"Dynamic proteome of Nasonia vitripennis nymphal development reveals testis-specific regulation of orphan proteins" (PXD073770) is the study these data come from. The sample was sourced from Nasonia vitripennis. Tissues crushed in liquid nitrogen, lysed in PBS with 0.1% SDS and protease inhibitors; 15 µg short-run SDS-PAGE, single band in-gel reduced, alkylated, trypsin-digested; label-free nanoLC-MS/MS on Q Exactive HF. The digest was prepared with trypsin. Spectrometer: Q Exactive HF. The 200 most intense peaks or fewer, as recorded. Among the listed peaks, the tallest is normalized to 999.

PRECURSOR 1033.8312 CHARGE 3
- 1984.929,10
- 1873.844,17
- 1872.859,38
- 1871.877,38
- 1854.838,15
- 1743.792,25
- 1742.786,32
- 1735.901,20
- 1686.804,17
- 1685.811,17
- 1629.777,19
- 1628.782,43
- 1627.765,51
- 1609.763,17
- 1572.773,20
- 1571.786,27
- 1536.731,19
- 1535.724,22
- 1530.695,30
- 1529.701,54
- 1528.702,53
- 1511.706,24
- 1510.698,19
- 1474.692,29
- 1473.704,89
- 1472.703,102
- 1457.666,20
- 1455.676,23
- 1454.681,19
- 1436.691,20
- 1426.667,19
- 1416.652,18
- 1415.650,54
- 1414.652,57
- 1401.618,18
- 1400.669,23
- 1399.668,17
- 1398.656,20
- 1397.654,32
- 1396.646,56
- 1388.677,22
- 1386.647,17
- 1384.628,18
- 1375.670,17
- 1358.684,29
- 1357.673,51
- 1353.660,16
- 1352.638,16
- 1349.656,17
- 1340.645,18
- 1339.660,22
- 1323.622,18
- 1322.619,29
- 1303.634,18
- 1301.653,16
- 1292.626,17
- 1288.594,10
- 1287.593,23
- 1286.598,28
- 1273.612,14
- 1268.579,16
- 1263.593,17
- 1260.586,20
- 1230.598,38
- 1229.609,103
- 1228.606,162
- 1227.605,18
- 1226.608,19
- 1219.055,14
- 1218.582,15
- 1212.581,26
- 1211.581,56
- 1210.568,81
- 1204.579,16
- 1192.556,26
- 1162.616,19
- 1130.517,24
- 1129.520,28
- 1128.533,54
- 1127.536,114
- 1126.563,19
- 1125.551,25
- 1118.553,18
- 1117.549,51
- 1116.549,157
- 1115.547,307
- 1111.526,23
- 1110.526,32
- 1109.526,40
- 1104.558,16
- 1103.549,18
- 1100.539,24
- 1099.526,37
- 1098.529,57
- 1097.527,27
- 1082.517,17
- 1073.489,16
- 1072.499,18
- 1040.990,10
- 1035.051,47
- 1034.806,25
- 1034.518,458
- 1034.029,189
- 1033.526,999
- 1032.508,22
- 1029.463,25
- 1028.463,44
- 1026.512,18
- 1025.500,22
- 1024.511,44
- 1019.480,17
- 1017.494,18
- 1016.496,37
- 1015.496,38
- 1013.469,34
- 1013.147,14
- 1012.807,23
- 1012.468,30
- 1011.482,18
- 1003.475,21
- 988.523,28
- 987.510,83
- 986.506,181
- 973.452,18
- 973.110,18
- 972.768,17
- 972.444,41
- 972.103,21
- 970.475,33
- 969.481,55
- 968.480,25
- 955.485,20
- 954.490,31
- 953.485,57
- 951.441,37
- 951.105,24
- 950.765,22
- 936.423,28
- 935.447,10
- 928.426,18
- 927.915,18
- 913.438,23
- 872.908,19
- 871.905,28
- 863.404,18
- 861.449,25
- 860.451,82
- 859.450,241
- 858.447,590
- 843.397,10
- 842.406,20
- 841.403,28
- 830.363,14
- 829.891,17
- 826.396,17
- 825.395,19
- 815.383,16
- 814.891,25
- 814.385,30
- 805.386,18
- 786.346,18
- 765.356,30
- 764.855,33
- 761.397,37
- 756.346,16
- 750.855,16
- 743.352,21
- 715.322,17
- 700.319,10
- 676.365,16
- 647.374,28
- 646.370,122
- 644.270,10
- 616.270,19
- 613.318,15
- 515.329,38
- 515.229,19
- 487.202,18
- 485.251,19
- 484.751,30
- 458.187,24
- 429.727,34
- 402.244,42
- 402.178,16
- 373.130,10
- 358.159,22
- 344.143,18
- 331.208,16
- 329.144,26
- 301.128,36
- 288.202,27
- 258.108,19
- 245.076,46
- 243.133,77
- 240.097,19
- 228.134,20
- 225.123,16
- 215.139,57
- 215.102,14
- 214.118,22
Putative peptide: ELVDGVYHDVTWNVDEIEQPDMLNLR, 99%
PTMs: none; Formula: C136H207N35O46S; Calculated monoisotopic mass: 3098.4655 Da; Precursor mass error: +2.0 ppm; Cleavages seen: 19 of 25; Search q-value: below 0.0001; Measured neutral mass: 3098.472 Da
Annotated peaks:
int NV 214.118
int VD 215.102
a2 215.139
b2-H2O 225.123
int LN 228.134
int EQ-H2O 240.097
b2 243.133
int DE 245.076
int EQ 258.108
y2 288.202
int YH 301.128
int NVD 329.144
int VDE 344.143
int DEI 358.159
int TWN 402.178
y3 402.244
y7²⁺ 429.727
int NVDE 458.187
y8-H2O²⁺ 484.751
y8-H2O²⁺ iso1 485.251
int DEIE 487.202
y4 515.329
b6 613.318
y5 646.370
y5 iso1 647.374
b13-NH3²⁺ 756.346
y6 761.397
b13²⁺ 764.855
b13²⁺ iso1 765.356
b14-H2O²⁺ 805.386
b14²⁺ 814.385
b14²⁺ iso1 814.891
y7 858.447
y7 iso1 859.450
y7 iso2 860.451
y7 iso3 861.449
b15²⁺ 871.905
b8 913.438
b16-NH3²⁺ 927.915
b16²⁺ 936.423
y8-NH3 969.481
y8 986.506
y8 iso1 987.510
b9 1028.463
b9 iso1 1029.463
y9-H2O 1097.527
y9-NH3 1098.529
y9-NH3 iso1 1099.526
y9-NH3 iso2 1100.539
b10-H2O 1109.526
b10-H2O iso1 1110.526
b10-H2O iso2 1111.526
y9 1115.547
y9 iso1 1116.549
y9 iso2 1117.549
y9 iso3 1118.553
b10 1127.536
b10 iso1 1128.533
b11-H2O 1210.568
b11-H2O iso1 1211.581
b11-H2O iso2 1212.581
y11-H2O 1339.660
y11-NH3 1340.645
y11 1357.673
y11 iso1 1358.684
b12-H2O 1396.646
b12-H2O iso1 1397.654
b12-H2O iso2 1398.656
b12-H2O iso3 1399.668
b12 1414.652
b12 iso1 1415.650
b12 iso2 1416.652
y12-H2O 1454.681
y12-NH3 1455.676
y12 1472.703
y12 iso1 1473.704
b13-H2O 1510.698
b13-H2O iso1 1511.706
b13 1528.702
b13 iso1 1529.701
b13 iso2 1530.695
b14-H2O 1609.763
b14 1627.765
b14 iso1 1628.782
b14 iso2 1629.777
y14 1685.811
y14 iso1 1686.804
b15 1742.786
b15 iso1 1743.792
y15 1871.877
b17 1984.929